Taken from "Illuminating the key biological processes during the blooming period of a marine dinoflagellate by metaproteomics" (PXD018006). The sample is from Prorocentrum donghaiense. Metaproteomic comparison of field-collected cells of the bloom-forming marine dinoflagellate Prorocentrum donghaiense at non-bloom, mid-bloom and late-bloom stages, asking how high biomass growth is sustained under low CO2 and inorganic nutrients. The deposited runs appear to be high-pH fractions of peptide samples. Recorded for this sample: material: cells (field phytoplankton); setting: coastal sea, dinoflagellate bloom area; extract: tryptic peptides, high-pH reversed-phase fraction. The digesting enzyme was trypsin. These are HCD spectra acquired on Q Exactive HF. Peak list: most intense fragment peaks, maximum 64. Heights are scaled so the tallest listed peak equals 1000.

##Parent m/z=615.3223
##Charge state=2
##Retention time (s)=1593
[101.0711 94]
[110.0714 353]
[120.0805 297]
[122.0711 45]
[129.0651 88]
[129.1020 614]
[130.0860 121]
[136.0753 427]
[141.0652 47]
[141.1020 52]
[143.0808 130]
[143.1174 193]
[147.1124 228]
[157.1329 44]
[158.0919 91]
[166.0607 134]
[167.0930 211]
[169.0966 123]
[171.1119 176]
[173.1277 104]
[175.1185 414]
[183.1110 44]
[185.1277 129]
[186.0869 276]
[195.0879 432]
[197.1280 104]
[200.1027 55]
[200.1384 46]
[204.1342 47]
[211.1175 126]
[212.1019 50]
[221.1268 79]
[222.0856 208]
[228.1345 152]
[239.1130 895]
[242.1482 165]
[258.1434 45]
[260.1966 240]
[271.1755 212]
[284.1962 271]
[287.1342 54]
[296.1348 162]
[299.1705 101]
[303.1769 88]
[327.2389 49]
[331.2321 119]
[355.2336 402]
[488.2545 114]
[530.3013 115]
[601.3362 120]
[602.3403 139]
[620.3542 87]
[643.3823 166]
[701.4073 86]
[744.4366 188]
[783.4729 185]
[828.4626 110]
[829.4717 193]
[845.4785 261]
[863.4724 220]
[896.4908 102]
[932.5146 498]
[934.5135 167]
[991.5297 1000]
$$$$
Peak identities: 175.1185 -> y(1), 620.3542 -> y(5), 863.4724 -> y(8), 934.5135 -> y(9), 991.5297 -> y(10), 239.1130 -> b(2), 296.1348 -> b(3), 158.0919 -> y(1)-NH3, 211.1175 -> a(2), 186.0869 -> int GAG, 101.0711 -> immonium Q, 110.0714 -> immonium H, 120.0805 -> immonium F
Call: THGAGSVLQFGR
Match confidence: very likely, 90%
Calculated monoisotopic mass: 1228.6313 Da | Mass error: -1.0 ppm | Explained intensity: 34% | Bond coverage: 5 of 11 | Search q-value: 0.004 | Protein: COX assembly mitochondrial protein (PCOR1329_LOCUS79824, A0ABN9XXD0) | Protein positions: 148-159